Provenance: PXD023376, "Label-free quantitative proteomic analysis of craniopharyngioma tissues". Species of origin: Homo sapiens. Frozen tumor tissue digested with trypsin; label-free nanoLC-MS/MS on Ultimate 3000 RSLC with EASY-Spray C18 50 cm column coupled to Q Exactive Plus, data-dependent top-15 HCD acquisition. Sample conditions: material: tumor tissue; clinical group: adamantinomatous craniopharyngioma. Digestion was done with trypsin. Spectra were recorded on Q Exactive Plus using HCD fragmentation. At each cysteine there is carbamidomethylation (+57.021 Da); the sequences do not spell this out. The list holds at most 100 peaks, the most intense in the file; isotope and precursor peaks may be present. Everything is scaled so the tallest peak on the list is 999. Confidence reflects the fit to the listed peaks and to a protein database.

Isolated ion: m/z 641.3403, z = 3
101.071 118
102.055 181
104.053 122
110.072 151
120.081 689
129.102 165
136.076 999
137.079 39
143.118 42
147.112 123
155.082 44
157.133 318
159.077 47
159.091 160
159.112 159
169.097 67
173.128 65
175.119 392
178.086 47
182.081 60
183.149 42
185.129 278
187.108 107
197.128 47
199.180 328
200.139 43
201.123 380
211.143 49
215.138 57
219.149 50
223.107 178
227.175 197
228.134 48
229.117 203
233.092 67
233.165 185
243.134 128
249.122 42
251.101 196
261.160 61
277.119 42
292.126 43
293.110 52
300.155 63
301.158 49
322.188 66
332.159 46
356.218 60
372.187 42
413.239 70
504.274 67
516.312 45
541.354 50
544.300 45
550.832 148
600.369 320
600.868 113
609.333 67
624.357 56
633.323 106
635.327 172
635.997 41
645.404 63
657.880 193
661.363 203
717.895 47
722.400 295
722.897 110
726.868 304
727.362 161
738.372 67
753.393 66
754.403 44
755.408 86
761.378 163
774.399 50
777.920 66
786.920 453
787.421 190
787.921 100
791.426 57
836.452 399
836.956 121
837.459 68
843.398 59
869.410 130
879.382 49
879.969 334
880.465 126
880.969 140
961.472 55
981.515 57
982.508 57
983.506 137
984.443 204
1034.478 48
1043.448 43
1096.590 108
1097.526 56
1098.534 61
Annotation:
175.119,y1 +R
541.354,y4 +PIR
550.832,y9²⁺
600.369,y10²⁺ +V
657.880,y11²⁺ +D
722.400,y12²⁺ +E
786.920,y13²⁺ +E
836.452,y14²⁺ +V
879.969,y15²⁺ +S
251.101,b2 +YS
879.382,b8
777.920,y13-H2O²⁺
233.092,b2-H2O
332.159,b3-H2O
223.107,a2
635.327,prec-H2O³⁺
159.112,SV-CO internal
169.097,SV-H2O internal
183.149,IP-CO internal
187.108,SV internal
201.123,VE-CO internal
211.143,IP internal
215.138,EL-CO internal
229.117,VE internal
233.165,LF-CO internal
243.134,EL internal
261.160,LF internal
300.155,GEL internal
102.055,immonium E
120.081,immonium F
136.076,immonium Y
137.079,immonium Y+i
600.868,y10²⁺+i
722.897,y12²⁺+i
787.421,y13²⁺+i
787.921,y13²⁺+2i
836.956,y14²⁺+i
837.459,y14²⁺+2i
880.465,y15²⁺+i
880.969,y15²⁺+2i
Matches:
1. YSVEEDVGELFIPIRR: 0.99
Modifications: none
Chemical formula: C87H136N22O27
Monoisotopic mass: 1920.9945 Da
Intensity explained: 58%
Cleavages seen: 10 of 15
Neutral mass: 1920.999 Da